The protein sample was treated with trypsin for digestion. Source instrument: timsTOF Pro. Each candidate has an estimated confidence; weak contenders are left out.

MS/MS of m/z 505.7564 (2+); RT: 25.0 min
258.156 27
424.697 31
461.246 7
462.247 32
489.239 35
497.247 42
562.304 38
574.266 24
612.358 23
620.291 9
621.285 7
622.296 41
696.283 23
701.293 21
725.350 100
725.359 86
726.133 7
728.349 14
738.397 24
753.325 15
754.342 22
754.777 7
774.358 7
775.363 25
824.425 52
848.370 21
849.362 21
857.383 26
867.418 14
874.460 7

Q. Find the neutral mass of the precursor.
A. Subtract 1.00728 from the m/z and multiply the result by 2: 1009.498 Da.

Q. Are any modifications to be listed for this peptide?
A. No reportable modification.

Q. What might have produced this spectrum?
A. WVYTNTAR
Probability correct: 0.99

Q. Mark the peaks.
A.
y4	461.246
y5	562.304
y6	725.359
y7	824.425
a2	258.156
parent-NH3++	497.247

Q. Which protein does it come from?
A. Endonuclease/exonuclease/phosphatase (Fjoh_0074, A5FNW0), residues 486 to 493.

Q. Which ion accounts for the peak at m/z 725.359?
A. m/z 725.359 is labelled y6, which refers to the last 6 residues (YTNTAR), charge 1+.

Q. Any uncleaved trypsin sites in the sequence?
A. Zero.